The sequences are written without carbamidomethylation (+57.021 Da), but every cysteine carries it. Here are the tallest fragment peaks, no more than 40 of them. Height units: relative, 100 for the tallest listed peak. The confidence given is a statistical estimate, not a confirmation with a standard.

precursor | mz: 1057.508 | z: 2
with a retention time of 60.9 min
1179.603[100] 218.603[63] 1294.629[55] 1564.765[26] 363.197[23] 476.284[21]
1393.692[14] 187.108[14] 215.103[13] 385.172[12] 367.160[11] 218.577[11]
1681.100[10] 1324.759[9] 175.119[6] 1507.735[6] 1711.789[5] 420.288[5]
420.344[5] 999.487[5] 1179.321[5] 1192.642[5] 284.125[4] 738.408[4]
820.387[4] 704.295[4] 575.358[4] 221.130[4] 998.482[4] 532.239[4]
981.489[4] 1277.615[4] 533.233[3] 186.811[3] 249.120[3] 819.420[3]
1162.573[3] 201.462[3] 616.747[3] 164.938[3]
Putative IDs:
* DVSTFGNVDPTNEYVISTR	99%
Mods: none
Formula: C91H140N24O34
Intensity explained: 67%
Backbone bonds with an ion: 12 of 18
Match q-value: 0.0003
Protein: Arginine kinase 1 (Argk1, P48610)
Position in protein: 106-124
Protein's organism: Drosophila melanogaster
Measured neutral mass: 2113.001 Da
Order not fixed by the main ion series: D1-V2, S3-F5, P10-T11, N12-E13, S17-T18
Annotation:
1179.603[100] [y10] 218.603[63] [?] 1294.629[55] [y11] 1564.765[26] [y14] 363.197[23] [y3] 476.284[21] [y4]
1393.692[14] [y12] 187.108[14] [a2] 215.103[13] [b2] 385.172[12] [b4-H2O] 367.160[11] [?] 218.577[11] [?]
1681.100[10] [?] 1324.759[9] [?] 175.119[6] [y1] 1507.735[6] [y13] 1711.789[5] [?] 420.288[5] [?]
420.344[5] [?] 999.487[5] [?] 1179.321[5] [?] 1192.642[5] [?] 284.125[4] [b3-H2O] 738.408[4] [y6]
820.387[4] [b8] 704.295[4] [b7-NH3] 575.358[4] [y5] 221.130[4] [?] 998.482[4] [?] 532.239[4] [b5-H2O]
981.489[4] [y8] 1277.615[4] [y11-NH3] 533.233[3] [?] 186.811[3] [?] 249.120[3] [?] 819.420[3] [?]
1162.573[3] [y10-NH3] 201.462[3] [?] 616.747[3] [?] 164.938[3] [?]

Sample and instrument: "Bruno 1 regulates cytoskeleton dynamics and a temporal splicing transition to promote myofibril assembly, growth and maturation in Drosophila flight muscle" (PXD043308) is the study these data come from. The origin of the sample is Drosophila melanogaster. Sample conditions: material: flight muscle. The digest was prepared with trypsin. For these measurements the instrument was Q Exactive HF and fragmentation was done by HCD.